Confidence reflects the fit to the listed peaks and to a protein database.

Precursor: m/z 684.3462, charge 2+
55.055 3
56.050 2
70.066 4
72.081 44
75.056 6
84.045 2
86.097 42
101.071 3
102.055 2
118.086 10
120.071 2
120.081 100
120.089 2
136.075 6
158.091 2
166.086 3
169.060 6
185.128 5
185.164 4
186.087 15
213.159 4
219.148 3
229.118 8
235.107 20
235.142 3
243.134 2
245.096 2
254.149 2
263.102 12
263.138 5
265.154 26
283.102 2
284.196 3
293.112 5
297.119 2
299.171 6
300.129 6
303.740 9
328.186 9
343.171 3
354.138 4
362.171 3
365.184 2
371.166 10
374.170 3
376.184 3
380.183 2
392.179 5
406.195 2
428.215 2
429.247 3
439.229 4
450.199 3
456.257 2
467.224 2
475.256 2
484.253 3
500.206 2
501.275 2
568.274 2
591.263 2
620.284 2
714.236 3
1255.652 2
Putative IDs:
1. GQNAIEYVLDFV - 99%
Modifications: none; Chemical formula: C63H94N14O20; Calculated mass: 1366.6769 Da; Precursor mass error: +0.7 ppm; Intensity explained: 85%; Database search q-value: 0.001; From protein: ATP synthase subunit a (atpB, A0A3F3H0W0); Protein positions: 48-59; Cleavage: one end was not made by the enzyme
Identified fragments: 72.081 (immonium V), 84.045 (immonium E-H2O), 86.097 (immonium L/I), 101.071 (immonium Q), 102.055 (immonium E), 118.086 (y1), 120.081 (immonium F), 136.075 (immonium Y), 158.091 (a2), 169.060 (b2-NH3), 185.128 (int AI), 185.164 (int VL-CO), 186.087 (b2), 213.159 (int VL), 229.118 (int LD), 235.107 (int DF-CO), 235.142 (int YV-CO), 243.134 (int IE), 263.102 (int DF), 263.138 (int YV), 265.154 (y2), 283.102 (b3-NH3), 293.112 (int EY), 299.171 (int NAI), 300.129 (b3), 328.186 (int VLD), 343.171 (a4), 354.138 (b4-NH3), 362.171 (y3-H2O), 371.166 (b4), 374.170 (int EYV-H2O), 376.184 (int LDF), 380.183 (y3), 392.179 (int EYV), 406.195 (int IEY), 428.215 (int NAIE), 456.257 (a5), 467.224 (b5-NH3), 475.256 (y4-H2O), 484.253 (b5)

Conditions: The sample analysed here came from Fructobacillus tropaeoli. Sample details: strain: CRL 2034; material: cell-free extract; medium: MRSf; time: 24 h growth; extract: size-exclusion chromatography selenium peak fraction, trypsin digest. Peptides were produced with trypsin as the protease. Recorded with HCD fragmentation (instrument: Q Exactive HF).